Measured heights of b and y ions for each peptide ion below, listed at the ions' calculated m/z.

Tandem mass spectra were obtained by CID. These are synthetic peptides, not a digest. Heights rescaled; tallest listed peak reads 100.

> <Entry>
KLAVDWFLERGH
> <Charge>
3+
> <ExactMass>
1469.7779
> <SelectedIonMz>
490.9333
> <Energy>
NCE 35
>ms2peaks
(156.077) 4 "y1";
(185.103) 3 "y3++";
(213.098) 2 "y2";
(242.186) 1 "b2";
(306.167) 14 "y5++";
(313.223) 2 "b3";
(369.199) 6 "y3";
(379.701) 8 "y6++";
(412.292) 2 "b4";
(430.737) 1 "b7++";
(472.741) 32 "y7++";
(498.242) 22 "y4";
(527.319) 14 "b5";
(530.254) 8 "y8++";
(579.788) 10 "y9++";
(611.326) 39 "y5";
(615.307) 32 "y10++";
(629.851) 3 "b10++";
(658.362) 10 "b11++";
(671.849) 100 "y11++";
(713.398) 11 "b6";
(758.394) 8 "y6";
(860.466) 9 "b7";
(944.474) 2 "y7";
(1059.501) 1 "y8"

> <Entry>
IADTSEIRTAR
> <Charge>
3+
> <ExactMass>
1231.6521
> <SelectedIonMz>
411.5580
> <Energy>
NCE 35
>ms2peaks
(185.128) 7 "b2";
(300.155) 1 "b3";
(308.698) 6 "y5++";
(416.735) 2 "y7++";
(467.259) 9 "y8++";
(524.773) 100 "y9++";
(560.291) 57 "y10++"

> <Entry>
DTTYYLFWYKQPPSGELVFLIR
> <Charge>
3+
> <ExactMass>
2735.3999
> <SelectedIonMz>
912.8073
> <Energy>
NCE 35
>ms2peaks
(401.287) 1 "y3";
(548.355) 4 "y4";
(565.832) 2 "y10++";
(614.358) 100 "y11++";
(644.256) 2 "b5";
(647.424) 5 "y5";
(678.388) 3 "y12++";
(691.327) 2 "b10++";
(742.435) 14 "y13++";
(755.356) 6 "b11++";
(757.340) 4 "b6";
(760.508) 5 "y6";
(803.882) 7 "b12++";
(823.967) 11 "y14++";
(889.551) 3 "y7";
(895.925) 5 "b14++";
(904.409) 4 "b7";
(946.572) 4 "y8";
(988.957) 2 "b16++";
(990.541) 12 "y16++";
(1033.604) 3 "y9";
(1045.499) 2 "b17++";
(1047.083) 8 "y17++";
(1090.488) 4 "b8";
(1095.033) 2 "b18++";
(1128.614) 8 "y18++";
(1130.657) 10 "y10";
(1168.567) 2 "b19++";
(1210.146) 2 "y19++";
(1227.710) 15 "y11";
(1253.551) 6 "b9";
(1260.670) 1 "y20++";
(1281.651) 3 "b21++";
(1355.768) 1 "y12";
(1381.646) 4 "b10";
(1509.705) 22 "b11"

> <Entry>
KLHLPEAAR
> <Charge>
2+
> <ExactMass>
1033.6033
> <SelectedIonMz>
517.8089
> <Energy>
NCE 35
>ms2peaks
(175.119) 8 "y1";
(223.622) 7 "y4++";
(242.186) 7 "b2";
(317.193) 10 "y3";
(328.690) 3 "y6++";
(359.716) 2 "b6++";
(379.245) 11 "b3";
(397.219) 80 "y7++";
(430.753) 3 "b8++";
(446.236) 8 "y4";
(453.761) 38 "y8++";
(492.329) 39 "b4";
(543.289) 100 "y5";
(656.373) 43 "y6";
(718.425) 7 "b6";
(789.462) 3 "b7";
(793.432) 33 "y7";
(860.499) 7 "b8";
(906.516) 20 "y8"

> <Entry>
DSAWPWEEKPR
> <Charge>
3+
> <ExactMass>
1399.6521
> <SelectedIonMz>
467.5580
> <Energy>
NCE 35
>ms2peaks
(175.119) 10 "y1";
(200.637) 1 "y3++";
(203.066) 13 "b2";
(272.172) 4 "y2";
(274.103) 6 "b3";
(400.267) 13 "y3";
(422.719) 11 "y6++";
(460.183) 9 "b4";
(471.246) 15 "y7++";
(529.309) 6 "y4";
(557.235) 1 "b5";
(564.285) 100 "y8++";
(565.251) 74 "b9++";
(599.804) 73 "y9++";
(613.777) 2 "b10++";
(643.320) 3 "y10++";
(658.352) 12 "y5";
(844.431) 3 "y6"

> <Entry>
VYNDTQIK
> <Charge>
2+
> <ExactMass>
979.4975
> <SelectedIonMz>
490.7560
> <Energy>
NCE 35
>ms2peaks
(147.113) 2 "y1";
(260.197) 5 "y2";
(263.139) 30 "b2";
(377.182) 5 "b3";
(388.255) 2 "y3";
(441.222) 7 "y7++";
(593.257) 1 "b5";
(604.330) 13 "y5";
(718.373) 100 "y6";
(721.315) 3 "b6";
(834.399) 5 "b7";
(881.436) 10 "y7"

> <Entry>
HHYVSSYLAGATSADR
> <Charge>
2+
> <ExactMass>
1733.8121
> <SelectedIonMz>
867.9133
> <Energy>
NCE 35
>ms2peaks
(275.125) 18 "b2";
(361.183) 1 "y3";
(438.188) 5 "b3";
(448.215) 3 "y4";
(537.257) 10 "b4";
(549.263) 6 "y5";
(556.273) 1 "y11++";
(620.300) 4 "y6";
(624.289) 3 "b5";
(677.321) 21 "y7";
(711.321) 3 "b6";
(730.854) 3 "y14++";
(748.358) 19 "y8";
(799.384) 89 "y15++";
(861.442) 9 "y9";
(874.384) 2 "b7";
(987.468) 12 "b8";
(1024.506) 12 "y10";
(1058.505) 16 "b9";
(1111.538) 10 "y11";
(1115.527) 3 "b10";
(1186.564) 6 "b11";
(1198.570) 39 "y12";
(1287.612) 2 "b12";
(1297.638) 45 "y13";
(1460.702) 100 "y14";
(1560.708) 10 "b15";
(1597.760) 2 "y15"

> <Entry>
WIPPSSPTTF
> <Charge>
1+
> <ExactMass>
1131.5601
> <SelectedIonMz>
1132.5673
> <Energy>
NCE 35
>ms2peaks
(397.223) 2 "b3";
(465.234) 10 "y4";
(494.276) 1 "b4";
(552.266) 6 "y5";
(581.308) 2 "b5";
(668.340) 16 "b6";
(736.351) 100 "y7";
(765.393) 2 "b7";
(866.441) 2 "b8";
(967.488) 25 "b9"

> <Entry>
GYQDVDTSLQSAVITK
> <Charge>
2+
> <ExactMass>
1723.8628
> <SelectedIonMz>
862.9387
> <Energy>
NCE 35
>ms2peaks
(248.160) 4 "y2";
(349.151) 4 "b3";
(361.245) 33 "y3";
(460.313) 22 "y4";
(464.178) 10 "b4";
(531.350) 10 "y5";
(563.246) 37 "b5";
(618.382) 32 "y6";
(678.273) 12 "b6";
(746.441) 33 "y7";
(752.896) 19 "y14++";
(779.321) 18 "b7";
(834.428) 2 "y15++";
(946.557) 35 "y9";
(979.437) 15 "b9";
(1047.604) 33 "y10";
(1107.495) 18 "b10";
(1162.631) 100 "y11";
(1194.527) 6 "b11";
(1261.700) 12 "y12";
(1265.564) 15 "b12";
(1364.633) 37 "b13";
(1376.727) 19 "y13";
(1477.717) 19 "b14";
(1578.765) 7 "b15"

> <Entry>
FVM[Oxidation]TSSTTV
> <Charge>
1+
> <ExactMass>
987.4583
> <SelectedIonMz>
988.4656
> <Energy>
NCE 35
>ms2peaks
(394.180) 9 "b3";
(495.227) 13 "b4";
(582.259) 18 "b5";
(595.293) 3 "y6";
(669.291) 15 "b6";
(742.329) 25 "y7";
(770.339) 41 "b7";
(841.397) 3 "y8";
(871.387) 100 "b8"

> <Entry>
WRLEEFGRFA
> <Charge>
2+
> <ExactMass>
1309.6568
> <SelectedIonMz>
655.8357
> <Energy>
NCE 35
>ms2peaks
(237.123) 6 "y2";
(343.188) 23 "b2";
(393.224) 2 "y3";
(428.203) 3 "y7++";
(450.246) 9 "y4";
(456.272) 5 "b3";
(484.745) 1 "y8++";
(537.778) 100 "b8++";
(562.796) 6 "y9++";
(585.314) 40 "b4";
(597.314) 92 "y5";
(611.312) 14 "b9++";
(714.357) 57 "b5";
(726.357) 39 "y6";
(855.400) 19 "y7";
(861.425) 13 "b6";
(918.447) 11 "b7";
(968.484) 62 "y8"

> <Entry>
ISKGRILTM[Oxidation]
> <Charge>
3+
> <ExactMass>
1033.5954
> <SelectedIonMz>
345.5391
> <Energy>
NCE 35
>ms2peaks
(166.053) 22 "y1";
(201.123) 4 "b2";
(267.101) 7 "y2";
(328.216) 6 "b6++";
(384.758) 22 "b7++";
(417.747) 13 "y7++";
(435.282) 100 "b8++";
(461.263) 63 "y8++"

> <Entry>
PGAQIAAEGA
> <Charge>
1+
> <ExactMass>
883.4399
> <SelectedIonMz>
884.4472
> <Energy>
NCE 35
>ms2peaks
(354.177) 16 "b4";
(467.261) 22 "b5";
(531.277) 2 "y6";
(538.298) 23 "b6";
(609.336) 31 "b7";
(659.336) 2 "y7";
(730.373) 2 "y8";
(738.378) 100 "b8";
(787.394) 1 "y9";
(795.400) 19 "b9"